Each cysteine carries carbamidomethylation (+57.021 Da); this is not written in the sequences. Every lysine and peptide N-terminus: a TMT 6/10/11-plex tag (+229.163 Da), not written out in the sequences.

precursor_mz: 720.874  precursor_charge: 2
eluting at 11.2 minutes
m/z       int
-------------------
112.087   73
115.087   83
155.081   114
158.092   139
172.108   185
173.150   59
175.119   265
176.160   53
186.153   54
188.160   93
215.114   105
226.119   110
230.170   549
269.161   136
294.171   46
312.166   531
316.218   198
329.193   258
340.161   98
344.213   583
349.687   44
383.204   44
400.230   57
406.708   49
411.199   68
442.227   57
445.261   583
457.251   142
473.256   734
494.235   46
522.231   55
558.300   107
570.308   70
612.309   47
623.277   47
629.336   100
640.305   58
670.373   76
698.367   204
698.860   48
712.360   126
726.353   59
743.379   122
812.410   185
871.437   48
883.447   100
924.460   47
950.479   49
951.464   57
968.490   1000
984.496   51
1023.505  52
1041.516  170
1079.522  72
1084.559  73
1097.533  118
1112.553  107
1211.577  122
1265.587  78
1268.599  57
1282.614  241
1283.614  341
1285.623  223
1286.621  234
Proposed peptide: NEPQNATGAPGR
Estimated probability: 0.99
Mods: only the fixed ones | Formula: C56[13C]4H98N19[15N]O21 | Monoisotopic mass: 1439.7320 Da | Explained intensity: 76% | Bond coverage: 10 of 11 | Protein: Ras-related protein Rab-5C (RAB5C, P51148) | Location: 185-196 | Taxon: Homo sapiens | Stretches of unproven order: P10-G11
Fragment matches: 112.087 -> immonium R-17 | 155.081 -> PG internal | 158.092 -> y1-17 | 175.119 -> y1 | 215.114 -> y2-17 | 226.119 -> PQ internal | 230.170 -> tag ion | 312.166 -> y3-17 | 316.218 -> a1 | 329.193 -> y3 | 340.161 -> PQN internal | 344.213 -> b1 | 383.204 -> y4-17 | 400.230 -> y4 | 411.199 -> PQNA internal | 445.261 -> a2 | 457.251 -> y5 | 473.256 -> b2 | 558.300 -> y6 | 570.308 -> b3 | 612.309 -> y7-17 | 629.336 -> y7 | 670.373 -> a4 | 698.367 -> b4 | 712.360 -> prec-17(2+) | 726.353 -> y8-17 | 743.379 -> y8 | 812.410 -> b5 | 871.437 -> y9 | 883.447 -> b6 | 950.479 -> y10-18 | 951.464 -> y10-17 | 968.490 -> y10 | 984.496 -> b7 | 1023.505 -> b8-18 | 1041.516 -> b8 | 1079.522 -> y11-18 | 1084.559 -> a9 | 1097.533 -> y11 | 1112.553 -> b9

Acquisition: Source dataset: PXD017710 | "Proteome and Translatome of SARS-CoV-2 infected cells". Taxonomy: Homo sapiens. Recorded for this sample: run type: fraction series; material: cells; fraction: 1. Digested with trypsin. Setup: Q Exactive HF, HCD.